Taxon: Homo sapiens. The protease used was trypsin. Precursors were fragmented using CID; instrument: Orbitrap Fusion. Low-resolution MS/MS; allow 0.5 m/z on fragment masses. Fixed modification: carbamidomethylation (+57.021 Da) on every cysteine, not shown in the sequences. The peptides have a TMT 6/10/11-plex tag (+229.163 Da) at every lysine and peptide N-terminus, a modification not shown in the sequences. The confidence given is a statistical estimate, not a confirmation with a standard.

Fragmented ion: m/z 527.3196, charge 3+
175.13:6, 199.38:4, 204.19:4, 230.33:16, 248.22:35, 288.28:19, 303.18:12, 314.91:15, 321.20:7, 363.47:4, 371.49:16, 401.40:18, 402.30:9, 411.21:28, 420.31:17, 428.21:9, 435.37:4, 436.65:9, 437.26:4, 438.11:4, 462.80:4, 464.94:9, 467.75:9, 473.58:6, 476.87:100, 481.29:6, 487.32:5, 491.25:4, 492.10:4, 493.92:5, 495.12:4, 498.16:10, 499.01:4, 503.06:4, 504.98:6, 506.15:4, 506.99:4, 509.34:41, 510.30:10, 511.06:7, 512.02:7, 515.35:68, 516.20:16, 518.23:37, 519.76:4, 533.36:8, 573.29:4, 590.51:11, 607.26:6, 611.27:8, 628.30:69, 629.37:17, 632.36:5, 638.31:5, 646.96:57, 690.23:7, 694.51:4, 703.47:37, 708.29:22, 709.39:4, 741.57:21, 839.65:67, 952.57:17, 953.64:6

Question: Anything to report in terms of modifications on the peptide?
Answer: None to report.

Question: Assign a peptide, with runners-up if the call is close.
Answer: LTYTMILNLLR
Conf.: high, 99%

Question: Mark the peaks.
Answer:
| m/z | ion |
|---|---|
| 476.87 | b(6)^2 |
| 515.35 | y(4) |
| 839.65 | b(5) |
| 646.96 | b(9)^2 |
| 703.47 | b(10)^2 |
| 411.21 | b(5)-H2O^2 |
| 741.57 | y(6) |
| 288.28 | y(2) |
| 401.40 | y(3) |
| 952.57 | b(6) |
| 420.31 | b(5)^2 |
| 516.20 | y(4) iso1 |
| 371.49 | y(6)^2 |
| 314.91 | y(5)^2 |
| 590.51 | b(8)^2 |
| 436.65 | y(7)^2 |
| 467.75 | b(6)-H2O^2 |
| 533.36 | b(7)^2 |
| 953.64 | b(6) iso1 |
| 175.13 | y(1) |
| 607.26 | b(3) |
| 487.32 | y(8)^2 |
| 694.51 | b(10)-H2O^2 |

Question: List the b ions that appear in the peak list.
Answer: b3, b5, b6, b7, b8, b9 and b10.

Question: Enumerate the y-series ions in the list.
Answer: y1, y2, y3, y4, y5, y6, y7 and y8.